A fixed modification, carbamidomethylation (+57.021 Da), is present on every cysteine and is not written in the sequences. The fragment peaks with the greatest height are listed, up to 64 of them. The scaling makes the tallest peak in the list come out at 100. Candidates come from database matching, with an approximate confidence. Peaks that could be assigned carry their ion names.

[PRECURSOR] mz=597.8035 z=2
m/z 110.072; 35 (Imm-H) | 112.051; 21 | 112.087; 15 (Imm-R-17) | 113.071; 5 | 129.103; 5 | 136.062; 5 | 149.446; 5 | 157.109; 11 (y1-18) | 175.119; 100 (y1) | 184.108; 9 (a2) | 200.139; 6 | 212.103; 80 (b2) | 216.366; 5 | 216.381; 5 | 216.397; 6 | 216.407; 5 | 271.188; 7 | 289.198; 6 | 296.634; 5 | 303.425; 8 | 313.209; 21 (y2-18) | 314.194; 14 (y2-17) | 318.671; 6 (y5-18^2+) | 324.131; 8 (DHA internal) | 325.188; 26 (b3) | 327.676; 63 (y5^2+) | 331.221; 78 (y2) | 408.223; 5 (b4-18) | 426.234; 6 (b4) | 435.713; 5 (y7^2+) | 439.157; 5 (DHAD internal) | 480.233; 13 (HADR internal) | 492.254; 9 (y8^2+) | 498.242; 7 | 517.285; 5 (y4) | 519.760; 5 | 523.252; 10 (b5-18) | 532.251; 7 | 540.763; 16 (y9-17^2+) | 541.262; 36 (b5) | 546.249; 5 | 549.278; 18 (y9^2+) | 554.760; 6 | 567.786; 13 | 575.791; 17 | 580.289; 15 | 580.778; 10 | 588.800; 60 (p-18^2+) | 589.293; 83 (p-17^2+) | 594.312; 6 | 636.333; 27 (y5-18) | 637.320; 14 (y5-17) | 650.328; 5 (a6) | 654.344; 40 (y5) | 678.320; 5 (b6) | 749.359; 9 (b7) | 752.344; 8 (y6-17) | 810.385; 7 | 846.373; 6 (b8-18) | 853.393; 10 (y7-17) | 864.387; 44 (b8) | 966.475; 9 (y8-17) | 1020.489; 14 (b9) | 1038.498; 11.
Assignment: PNLTDHADRR
Confidence: 99%
Modified residues: none
Formula: C48H79N19O17
Monoisotopic mass: 1193.5901 Da
Precursor error: +1.9 ppm
Share of listed intensity explained: 82%
Backbone bonds with an ion: 9 of 9
Protein: Putative ABC-type transport system, ATPase and permease component (NITINOP_0489, A0A0S4KQ57)
Protein's organism: Candidatus Nitrospira

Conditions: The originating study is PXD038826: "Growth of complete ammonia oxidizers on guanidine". Sample from Candidatus Nitrospira inopinata. Digestion protease: trypsin. Recorded with HCD fragmentation (instrument: Q Exactive HF).